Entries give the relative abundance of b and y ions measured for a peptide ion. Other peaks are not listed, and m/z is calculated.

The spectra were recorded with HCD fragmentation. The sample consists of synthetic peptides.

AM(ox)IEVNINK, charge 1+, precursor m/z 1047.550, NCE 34
mz=147.11 | rel=3 | ion=y1,
mz=219.08 | rel=86 | ion=b2,
mz=261.16 | rel=55 | ion=y2,
mz=332.16 | rel=51 | ion=b3,
mz=374.24 | rel=30 | ion=y3,
mz=461.21 | rel=80 | ion=b4,
mz=488.28 | rel=100 | ion=y4,
mz=560.27 | rel=39 | ion=b5,
mz=587.35 | rel=54 | ion=y5,
mz=674.32 | rel=31 | ion=b6,
mz=716.39 | rel=26 | ion=y6,
mz=787.40 | rel=24 | ion=b7,
mz=829.48 | rel=16 | ion=y7

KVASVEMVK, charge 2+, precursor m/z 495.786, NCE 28
mz=147.11 | rel=20 | ion=y1,
mz=228.17 | rel=9 | ion=b2,
mz=246.18 | rel=6 | ion=y2,
mz=299.21 | rel=2 | ion=b3,
mz=377.22 | rel=7 | ion=y3,
mz=422.73 | rel=1 | ion=b8²⁺,
mz=485.31 | rel=2 | ion=b5,
mz=506.26 | rel=6 | ion=y4,
mz=605.33 | rel=3 | ion=y5,
mz=614.35 | rel=6 | ion=b6,
mz=692.36 | rel=14 | ion=y6,
mz=745.39 | rel=13 | ion=b7,
mz=763.40 | rel=100 | ion=y7,
mz=844.46 | rel=12 | ion=b8,
mz=862.47 | rel=53 | ion=y8

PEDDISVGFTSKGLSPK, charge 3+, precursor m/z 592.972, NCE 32
mz=147.11 | rel=43 | ion=y1,
mz=227.10 | rel=90 | ion=b2,
mz=244.17 | rel=100 | ion=y2,
mz=331.20 | rel=45 | ion=y3,
mz=342.13 | rel=44 | ion=b3,
mz=358.72 | rel=13 | ion=y7²⁺,
mz=409.24 | rel=39 | ion=y8²⁺,
mz=444.28 | rel=12 | ion=y4,
mz=457.16 | rel=92 | ion=b4,
mz=482.78 | rel=28 | ion=y9²⁺,
mz=501.30 | rel=56 | ion=y5,
mz=511.29 | rel=67 | ion=y10²⁺,
mz=560.82 | rel=33 | ion=y11²⁺,
mz=570.24 | rel=40 | ion=b5,
mz=604.34 | rel=63 | ion=y12²⁺,
mz=629.40 | rel=28 | ion=y6,
mz=657.27 | rel=59 | ion=b6,
mz=660.88 | rel=33 | ion=y13²⁺,
mz=667.32 | rel=8 | ion=b13²⁺,
mz=716.43 | rel=57 | ion=y7,
mz=718.39 | rel=20 | ion=y14²⁺,
mz=756.34 | rel=11 | ion=b7,
mz=767.38 | rel=21 | ion=b15²⁺,
mz=775.91 | rel=83 | ion=y15²⁺,
mz=813.36 | rel=17 | ion=b8,
mz=817.48 | rel=77 | ion=y8,
mz=840.43 | rel=60 | ion=y16²⁺,
mz=964.55 | rel=30 | ion=y9,
mz=1021.57 | rel=95 | ion=y10,
mz=1120.64 | rel=17 | ion=y11,
mz=1207.67 | rel=29 | ion=y12

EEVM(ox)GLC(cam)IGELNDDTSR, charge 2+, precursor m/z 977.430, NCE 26
mz=175.12 | rel=3 | ion=y1,
mz=259.09 | rel=6 | ion=b2,
mz=262.15 | rel=5 | ion=y2,
mz=358.16 | rel=7 | ion=b3,
mz=363.20 | rel=7 | ion=y3,
mz=478.23 | rel=7 | ion=y4,
mz=505.20 | rel=9 | ion=b4,
mz=562.22 | rel=5 | ion=b5,
mz=593.25 | rel=7 | ion=y5,
mz=640.28 | rel=1 | ion=y11²⁺,
mz=675.30 | rel=19 | ion=b6,
mz=707.30 | rel=23 | ion=y6,
mz=725.34 | rel=1 | ion=y13²⁺,
mz=798.85 | rel=27 | ion=y14²⁺,
mz=820.38 | rel=28 | ion=y7,
mz=835.33 | rel=11 | ion=b7,
mz=848.39 | rel=24 | ion=y15²⁺,
mz=948.42 | rel=16 | ion=b8,
mz=949.42 | rel=17 | ion=y8,
mz=1005.44 | rel=4 | ion=b9,
mz=1006.44 | rel=100 | ion=y9,
mz=1119.53 | rel=31 | ion=y10,
mz=1134.48 | rel=5 | ion=b10,
mz=1247.56 | rel=2 | ion=b11,
mz=1279.56 | rel=64 | ion=y11,
mz=1392.64 | rel=7 | ion=y12,
mz=1449.66 | rel=23 | ion=y13,
mz=1596.70 | rel=4 | ion=y14

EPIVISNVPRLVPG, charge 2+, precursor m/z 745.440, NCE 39
mz=173.09 | rel=57 | ion=y2,
mz=227.10 | rel=16 | ion=b2,
mz=272.16 | rel=2 | ion=y3,
mz=340.19 | rel=13 | ion=b3,
mz=439.26 | rel=13 | ion=b4,
mz=526.32 | rel=2 | ion=y10²⁺,
mz=541.35 | rel=2 | ion=y5,
mz=552.34 | rel=3 | ion=b5,
mz=638.40 | rel=39 | ion=y6,
mz=737.47 | rel=13 | ion=y7,
mz=851.51 | rel=35 | ion=y8,
mz=938.54 | rel=100 | ion=y9,
mz=1051.63 | rel=91 | ion=y10,
mz=1105.64 | rel=2 | ion=b10,
mz=1150.69 | rel=44 | ion=y11,
mz=1218.72 | rel=1 | ion=b11,
mz=1263.78 | rel=13 | ion=y12,
mz=1317.79 | rel=3 | ion=b12

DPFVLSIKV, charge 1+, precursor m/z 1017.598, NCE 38
mz=213.09 | rel=24 | ion=b2,
mz=246.18 | rel=17 | ion=y2,
mz=359.27 | rel=2 | ion=y3,
mz=360.16 | rel=100 | ion=b3,
mz=446.30 | rel=4 | ion=y4,
mz=459.22 | rel=32 | ion=b4,
mz=559.38 | rel=3 | ion=y5,
mz=572.31 | rel=10 | ion=b5,
mz=659.34 | rel=5 | ion=b6,
mz=902.57 | rel=2 | ion=y8

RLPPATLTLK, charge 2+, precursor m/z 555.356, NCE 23
mz=147.11 | rel=100 | ion=y1,
mz=260.20 | rel=52 | ion=y2,
mz=270.19 | rel=14 | ion=b2,
mz=361.24 | rel=32 | ion=y3,
mz=425.76 | rel=59 | ion=b8²⁺,
mz=636.38 | rel=27 | ion=b6,
mz=749.47 | rel=37 | ion=b7,
mz=840.52 | rel=27 | ion=y8,
mz=850.51 | rel=76 | ion=b8,
mz=953.60 | rel=17 | ion=y9,
mz=963.60 | rel=85 | ion=b9

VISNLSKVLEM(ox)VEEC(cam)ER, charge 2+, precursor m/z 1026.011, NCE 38
mz=175.12 | rel=100 | ion=y1,
mz=213.16 | rel=92 | ion=b2,
mz=300.19 | rel=23 | ion=b3,
mz=414.23 | rel=20 | ion=b4,
mz=464.19 | rel=43 | ion=y3,
mz=527.32 | rel=22 | ion=b5,
mz=593.23 | rel=53 | ion=y4,
mz=722.28 | rel=22 | ion=y5,
mz=821.35 | rel=44 | ion=y6,
mz=841.51 | rel=25 | ion=b8,
mz=968.38 | rel=14 | ion=y7,
mz=1097.42 | rel=14 | ion=y8,
mz=1210.51 | rel=20 | ion=y9,
mz=1309.58 | rel=24 | ion=y10

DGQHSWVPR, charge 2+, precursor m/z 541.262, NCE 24
mz=173.06 | rel=2 | ion=b2,
mz=175.12 | rel=3 | ion=y1,
mz=272.17 | rel=44 | ion=y2,
mz=301.11 | rel=2 | ion=b3,
mz=371.24 | rel=17 | ion=y3,
mz=391.21 | rel=52 | ion=y6²⁺,
mz=438.17 | rel=26 | ion=b4,
mz=455.24 | rel=6 | ion=y7²⁺,
mz=483.75 | rel=100 | ion=y8²⁺,
mz=525.21 | rel=14 | ion=b5,
mz=557.32 | rel=27 | ion=y4,
mz=644.35 | rel=57 | ion=y5,
mz=711.28 | rel=10 | ion=b6,
mz=781.41 | rel=29 | ion=y6,
mz=810.35 | rel=24 | ion=b7

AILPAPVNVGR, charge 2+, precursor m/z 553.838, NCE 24
mz=175.12 | rel=1 | ion=y1,
mz=185.13 | rel=36 | ion=b2,
mz=232.14 | rel=1 | ion=y2,
mz=298.21 | rel=17 | ion=b3,
mz=321.19 | rel=15 | ion=y6²⁺,
mz=331.21 | rel=1 | ion=y3,
mz=356.71 | rel=2 | ion=y7²⁺,
mz=395.27 | rel=1 | ion=b4,
mz=405.24 | rel=100 | ion=y8²⁺,
mz=445.25 | rel=1 | ion=y4,
mz=461.78 | rel=47 | ion=y9²⁺,
mz=466.30 | rel=1 | ion=b5,
mz=544.32 | rel=1 | ion=y5,
mz=641.37 | rel=22 | ion=y6,
mz=712.41 | rel=4 | ion=y7,
mz=809.46 | rel=74 | ion=y8,
mz=875.53 | rel=1 | ion=b9,
mz=922.55 | rel=4 | ion=y9

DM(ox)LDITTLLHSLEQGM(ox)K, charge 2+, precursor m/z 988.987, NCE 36
mz=147.11 | rel=7 | ion=y1,
mz=263.07 | rel=100 | ion=b2,
mz=294.15 | rel=6 | ion=y2,
mz=351.17 | rel=12 | ion=y3,
mz=376.15 | rel=25 | ion=b3,
mz=479.23 | rel=9 | ion=y4,
mz=491.18 | rel=56 | ion=b4,
mz=604.26 | rel=9 | ion=b5,
mz=608.27 | rel=7 | ion=y5,
mz=705.31 | rel=3 | ion=b6,
mz=721.35 | rel=7 | ion=y6,
mz=801.41 | rel=2 | ion=y14²⁺,
mz=808.39 | rel=18 | ion=y7,
mz=945.45 | rel=21 | ion=y8,
mz=1058.53 | rel=14 | ion=y9,
mz=1171.61 | rel=47 | ion=y10,
mz=1272.66 | rel=7 | ion=y11,
mz=1373.71 | rel=11 | ion=y12